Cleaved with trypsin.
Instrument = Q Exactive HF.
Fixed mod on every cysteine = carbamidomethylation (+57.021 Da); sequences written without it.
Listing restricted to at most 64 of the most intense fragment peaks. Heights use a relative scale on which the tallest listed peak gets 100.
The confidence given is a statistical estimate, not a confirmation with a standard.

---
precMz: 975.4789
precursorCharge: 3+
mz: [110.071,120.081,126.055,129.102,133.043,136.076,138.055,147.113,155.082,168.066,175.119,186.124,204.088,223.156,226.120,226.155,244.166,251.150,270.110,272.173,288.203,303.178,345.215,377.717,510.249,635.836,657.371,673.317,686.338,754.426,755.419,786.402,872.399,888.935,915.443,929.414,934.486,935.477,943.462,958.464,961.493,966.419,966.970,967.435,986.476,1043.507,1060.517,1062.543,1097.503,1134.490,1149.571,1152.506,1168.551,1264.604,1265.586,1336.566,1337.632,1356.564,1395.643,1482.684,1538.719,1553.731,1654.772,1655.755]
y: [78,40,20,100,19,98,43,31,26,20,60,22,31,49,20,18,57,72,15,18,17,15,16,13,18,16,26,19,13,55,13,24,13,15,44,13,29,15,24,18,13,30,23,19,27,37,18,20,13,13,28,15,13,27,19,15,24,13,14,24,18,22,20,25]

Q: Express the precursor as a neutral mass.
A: Using (m/z − 1.00728) × 3, the mass is 2923.415 Da.

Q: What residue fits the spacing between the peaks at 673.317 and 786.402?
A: They sit 113.085 apart, and that matches leucine or isoleucine (L/I) (residue mass 113.084).

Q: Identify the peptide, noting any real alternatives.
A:
1. HLCVYLEAGKVTASMDSGAGGTSTSVTPK	0.99

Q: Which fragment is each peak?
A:
129.102,y1-H2O
136.076,immonium Y
110.071,immonium H
251.150,b2
244.166,y2
223.156,a2
915.443,b7
1043.507,b9
147.113,y1
934.486,y10
1149.571,y13
1264.604,y14
986.476,b8
1337.632,y27++
1482.684,y16
786.402,b6
1553.731,y17
186.124,int(GK)
1654.772,y18
1062.543,y12
133.043,immonium C(cam)
673.317,b5
226.155,y2-H2O
510.249,b4
635.836,b11++
345.215,y3
1395.643,y15

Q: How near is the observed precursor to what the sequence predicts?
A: The calculated m/z comes out at 975.4758, for an error of +3.2 ppm.